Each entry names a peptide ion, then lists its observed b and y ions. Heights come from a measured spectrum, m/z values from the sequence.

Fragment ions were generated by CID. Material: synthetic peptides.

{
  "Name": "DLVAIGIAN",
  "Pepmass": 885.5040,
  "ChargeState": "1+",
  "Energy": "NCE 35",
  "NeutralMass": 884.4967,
  "msms": [[328.187, 20, "b3"], [374.203, 20, "y4"], [399.224, 60, "b4"], [487.287, 130, "y5"], [512.308, 170, "b5"], [558.325, 160, "y6"], [569.329, 280, "b6"], [657.393, 50, "y7"], [682.413, 850, "b7"], [753.451, 1000, "b8"], [770.477, 20, "y8"]]
}

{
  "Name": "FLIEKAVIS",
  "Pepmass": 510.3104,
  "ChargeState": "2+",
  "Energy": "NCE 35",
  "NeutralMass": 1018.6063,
  "msms": [[219.134, 130, "y2"], [261.160, 480, "b2"], [374.244, 110, "b3"], [380.234, 110, "y7^2+"], [389.239, 20, "y4"], [401.247, 60, "b7^2+"], [436.776, 20, "y8^2+"], [457.789, 530, "b8^2+"], [503.286, 70, "b4"], [517.334, 50, "y5"], [631.381, 50, "b5"], [646.377, 310, "y6"], [702.419, 30, "b6"], [759.461, 1000, "y7"], [801.487, 470, "b7"], [872.545, 30, "y8"], [914.571, 310, "b8"]]
}

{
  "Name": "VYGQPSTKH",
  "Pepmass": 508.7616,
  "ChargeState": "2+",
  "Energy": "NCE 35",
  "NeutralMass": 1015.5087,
  "msms": [[156.077, 90, "y1"], [236.629, 80, "y4^2+"], [263.139, 320, "b2"], [284.172, 30, "y2"], [285.156, 50, "y5^2+"], [320.160, 80, "b3"], [349.185, 140, "y6^2+"], [377.696, 250, "y7^2+"], [385.219, 50, "y3"], [431.227, 230, "b8^2+"], [448.219, 500, "b4"], [459.227, 320, "y8^2+"], [472.251, 50, "y4"], [545.272, 10, "b5"], [569.304, 1000, "y5"], [632.304, 20, "b6"], [697.363, 20, "y6"], [733.352, 100, "b7"], [754.384, 750, "y7"], [861.446, 140, "b8"]]
}

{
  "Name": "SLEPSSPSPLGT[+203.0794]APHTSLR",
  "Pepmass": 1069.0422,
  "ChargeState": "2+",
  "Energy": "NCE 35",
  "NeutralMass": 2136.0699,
  "msms": [[330.166, 10, "b3"], [375.235, 50, "y3"], [476.283, 80, "y4"], [514.251, 20, "b5"], [601.283, 90, "b6"], [613.342, 20, "y5"], [698.336, 10, "b7"], [710.394, 510, "y6"], [768.904, 40, "y13^2+"], [781.432, 190, "y7"], [785.368, 140, "b8"], [812.420, 40, "y14^2+"], [831.404, 10, "b15^2+"], [882.420, 50, "b9"], [904.463, 1000, "y16^2+"], [968.984, 920, "y17^2+"], [995.504, 120, "b10"], [1025.526, 30, "y18^2+"], [1052.526, 40, "b11"], [1085.559, 30, "y8"], [1142.580, 110, "y9"], [1352.717, 150, "y11"], [1356.653, 20, "b12"], [1427.690, 10, "b13"], [1439.749, 20, "y12"], [1536.802, 230, "y13"], [1623.834, 30, "y14"], [1661.802, 20, "b15"], [1762.849, 20, "b16"], [1962.965, 30, "b18"]]
}

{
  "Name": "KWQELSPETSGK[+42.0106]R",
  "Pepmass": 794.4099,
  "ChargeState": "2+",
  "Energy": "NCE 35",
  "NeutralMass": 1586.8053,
  "msms": [[315.182, 60, "b2"], [345.224, 20, "y2"], [402.246, 30, "y3"], [408.714, 30, "y7^2+"], [443.240, 30, "b3"], [489.278, 50, "y4"], [572.283, 50, "b4"], [573.293, 180, "y10^2+"], [590.326, 160, "y5"], [593.791, 30, "b10^2+"], [622.301, 60, "b11^2+"], [637.323, 80, "y11^2+"], [685.367, 170, "b5"], [707.354, 20, "b12^2+"], [719.368, 110, "y6"], [730.362, 360, "y12^2+"], [772.399, 480, "b6"], [816.421, 1000, "y7"], [869.452, 30, "b7"], [903.453, 780, "y8"], [998.494, 110, "b8"], [1016.537, 440, "y9"], [1099.542, 30, "b9"], [1145.580, 380, "y10"], [1186.574, 60, "b10"], [1243.595, 20, "b11"], [1273.638, 270, "y11"], [1413.701, 40, "b12"], [1459.718, 130, "y12"]]
}

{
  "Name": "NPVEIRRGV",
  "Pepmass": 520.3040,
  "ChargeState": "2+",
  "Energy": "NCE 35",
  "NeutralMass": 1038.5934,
  "msms": [[212.103, 250, "b2"], [300.701, 375, "y5^2+"], [311.171, 375, "b3"], [331.209, 250, "y3"], [365.222, 125, "y6^2+"], [414.756, 250, "y7^2+"], [433.254, 875, "b7^2+"], [440.214, 625, "b4"], [461.764, 500, "b8^2+"], [463.283, 1000, "y8^2+"], [600.394, 875, "y5"], [709.399, 250, "b6"], [729.437, 125, "y6"]]
}

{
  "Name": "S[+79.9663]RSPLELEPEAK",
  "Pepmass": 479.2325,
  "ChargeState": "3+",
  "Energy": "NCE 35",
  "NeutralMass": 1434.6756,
  "msms": [[147.113, 70, "y1"], [162.557, 10, "b2^2+"], [218.150, 100, "y2"], [222.626, 40, "y4^2+"], [287.148, 20, "y5^2+"], [311.141, 150, "b5^2+"], [343.690, 510, "y6^2+"], [347.193, 10, "y3"], [375.663, 490, "b6^2+"], [408.211, 190, "y7^2+"], [411.139, 60, "b3"], [432.205, 290, "b7^2+"], [444.245, 1000, "y4"], [464.753, 20, "y8^2+"], [496.726, 320, "b8^2+"], [508.192, 10, "b4"], [513.279, 30, "y9^2+"], [545.252, 20, "b9^2+"], [573.288, 340, "y5"], [609.774, 80, "b10^2+"], [621.276, 290, "b5"], [634.846, 10, "y11^2+"], [645.292, 50, "b11^2+"], [686.372, 570, "y6"], [750.318, 330, "b6"], [815.415, 150, "y7"], [863.402, 30, "b7"], [992.445, 20, "b8"]]
}

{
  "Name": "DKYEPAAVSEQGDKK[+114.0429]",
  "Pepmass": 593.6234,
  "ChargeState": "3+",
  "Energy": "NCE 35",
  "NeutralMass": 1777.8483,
  "msms": [[195.129, 25, "y2^2+"], [204.100, 38, "b3^2+"], [244.129, 75, "b2"], [261.156, 138, "y1"], [317.148, 25, "b5^2+"], [345.182, 100, "y5^2+"], [352.666, 25, "b6^2+"], [388.185, 138, "b7^2+"], [389.251, 175, "y2"], [407.193, 50, "b3"], [409.704, 50, "y6^2+"], [437.719, 200, "b8^2+"], [453.220, 250, "y7^2+"], [481.235, 200, "b9^2+"], [502.754, 300, "y8^2+"], [504.278, 263, "y3"], [536.235, 675, "b4"], [538.273, 150, "y9^2+"], [545.756, 163, "b10^2+"], [561.299, 1000, "y4"], [573.791, 250, "y10^2+"], [609.786, 100, "b11^2+"], [622.318, 375, "y11^2+"], [633.288, 62, "b5"], [638.296, 113, "b12^2+"], [686.839, 188, "y12^2+"], [689.358, 263, "y5"], [695.810, 200, "b13^2+"], [704.325, 175, "b6"], [759.857, 150, "b14^2+"], [768.370, 700, "y13^2+"], [775.362, 513, "b7"], [818.400, 188, "y6"], [832.418, 200, "y14^2+"], [874.430, 400, "b8"], [905.432, 263, "y7"], [961.463, 88, "b9"], [1004.501, 38, "y8"], [1090.505, 50, "b10"]]
}

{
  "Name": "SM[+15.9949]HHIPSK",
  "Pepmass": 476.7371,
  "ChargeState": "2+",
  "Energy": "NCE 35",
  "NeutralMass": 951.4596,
  "msms": [[147.113, 78, "y1"], [222.644, 13, "y4^2+"], [234.145, 39, "y2"], [235.075, 52, "b2"], [311.642, 39, "b5^2+"], [331.198, 624, "y3"], [359.703, 182, "y6^2+"], [360.168, 117, "b6^2+"], [372.134, 208, "b3"], [403.684, 65, "b7^2+"], [433.221, 143, "y7^2+"], [444.282, 1000, "y4"], [509.193, 169, "b4"], [581.341, 182, "y5"], [622.277, 624, "b5"], [718.399, 182, "y6"], [719.329, 65, "b6"], [806.361, 143, "b7"]]
}

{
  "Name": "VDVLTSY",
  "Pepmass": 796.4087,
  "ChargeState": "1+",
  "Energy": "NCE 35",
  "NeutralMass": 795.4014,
  "msms": [[269.113, 62, "y2"], [314.171, 259, "b3"], [370.161, 136, "y3"], [427.255, 370, "b4"], [483.245, 247, "y4"], [528.303, 778, "b5"], [582.313, 111, "y5"], [615.335, 1000, "b6"], [697.340, 111, "y6"]]
}

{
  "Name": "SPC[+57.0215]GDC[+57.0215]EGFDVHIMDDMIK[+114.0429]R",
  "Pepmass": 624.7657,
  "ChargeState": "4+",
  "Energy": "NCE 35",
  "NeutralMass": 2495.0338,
  "msms": [[185.092, 30, "b2"], [209.132, 10, "y2^2+"], [265.674, 90, "y3^2+"], [297.817, 30, "y6^3+"], [331.194, 200, "y4^2+"], [341.497, 30, "y7^3+"], [345.123, 40, "b3"], [379.191, 30, "y8^3+"], [388.708, 150, "y5^2+"], [402.144, 40, "b4"], [417.257, 1000, "y2"], [424.878, 40, "y9^3+"], [446.221, 50, "y6^2+"], [457.901, 120, "y10^3+"], [496.243, 100, "y11^3+"], [511.742, 160, "y7^2+"], [517.171, 170, "b5"], [530.341, 720, "y3"], [545.266, 190, "y12^3+"], [564.273, 150, "y13^3+"], [568.284, 280, "y8^2+"], [607.287, 590, "y14^3+"], [636.813, 190, "y9^2+"], [660.631, 130, "y15^3+"], [661.381, 200, "y4"], [677.202, 200, "b6"], [681.248, 160, "b12^2+"], [686.347, 220, "y10^2+"], [698.973, 80, "y16^3+"], [717.980, 120, "y17^3+"], [737.790, 250, "b13^2+"], [743.861, 420, "y11^2+"], [771.324, 260, "y18^3+"], [774.648, 100, "b19^3+"], [776.408, 80, "y5"], [803.310, 130, "b14^2+"], [806.244, 200, "b7"], [817.395, 260, "y12^2+"], [845.906, 940, "y13^2+"], [860.824, 300, "b15^2+"], [863.266, 240, "b8"], [891.435, 50, "y6"], [910.427, 140, "y14^2+"], [918.337, 990, "b16^2+"], [983.857, 560, "b17^2+"], [990.442, 20, "y15^2+"], [1010.334, 20, "b9"], [1022.476, 100, "y7"], [1040.399, 50, "b18^2+"], [1047.956, 20, "y16^2+"], [1125.361, 60, "b10"], [1135.560, 30, "y8"], [1224.430, 20, "b11"]]
}

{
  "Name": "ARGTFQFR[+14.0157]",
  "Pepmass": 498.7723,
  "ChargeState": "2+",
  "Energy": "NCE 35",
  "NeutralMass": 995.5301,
  "msms": [[189.135, 550, "y1"], [228.146, 170, "b2"], [267.145, 10, "b5^2+"], [285.167, 30, "b3"], [306.169, 30, "y4^2+"], [331.174, 10, "b6^2+"], [336.203, 120, "y2"], [385.203, 20, "y6^2+"], [386.215, 40, "b4"], [404.709, 40, "b7^2+"], [463.254, 150, "y7^2+"], [464.262, 140, "y3"], [533.283, 140, "b5"], [611.330, 200, "y4"], [661.342, 380, "b6"], [712.378, 130, "y5"], [769.399, 1000, "y6"], [808.410, 440, "b7"]]
}

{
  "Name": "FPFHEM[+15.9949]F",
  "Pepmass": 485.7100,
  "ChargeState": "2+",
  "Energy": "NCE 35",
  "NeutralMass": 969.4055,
  "msms": [[166.086, 170, "y1"], [245.128, 110, "b2"], [313.122, 120, "y2"], [329.653, 120, "b5^2+"], [392.197, 30, "b3"], [403.171, 830, "b6^2+"], [412.176, 1000, "y6^2+"], [442.164, 90, "y3"], [529.256, 130, "b4"], [579.223, 50, "y4"], [658.298, 180, "b5"], [726.292, 350, "y5"], [805.334, 380, "b6"], [823.344, 360, "y6"]]
}

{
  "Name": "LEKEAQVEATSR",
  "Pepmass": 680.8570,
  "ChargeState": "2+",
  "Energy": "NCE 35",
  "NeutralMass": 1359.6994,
  "msms": [[243.134, 220, "b2"], [262.151, 30, "y2"], [363.199, 30, "y3"], [371.229, 10, "b3"], [395.706, 10, "y7^2+"], [399.721, 10, "b7^2+"], [434.236, 70, "y4"], [464.243, 20, "b8^2+"], [495.746, 220, "y9^2+"], [499.761, 20, "b9^2+"], [500.271, 20, "b4"], [559.794, 1000, "y10^2+"], [563.278, 230, "y5"], [571.309, 140, "b5"], [593.801, 20, "b11^2+"], [624.315, 270, "y11^2+"], [662.347, 310, "y6"], [790.405, 830, "y7"], [798.436, 10, "b7"], [861.442, 20, "y8"], [927.478, 10, "b8"], [990.485, 110, "y9"], [1099.563, 10, "b10"], [1118.580, 320, "y10"], [1186.595, 10, "b11"], [1247.623, 20, "y11"]]
}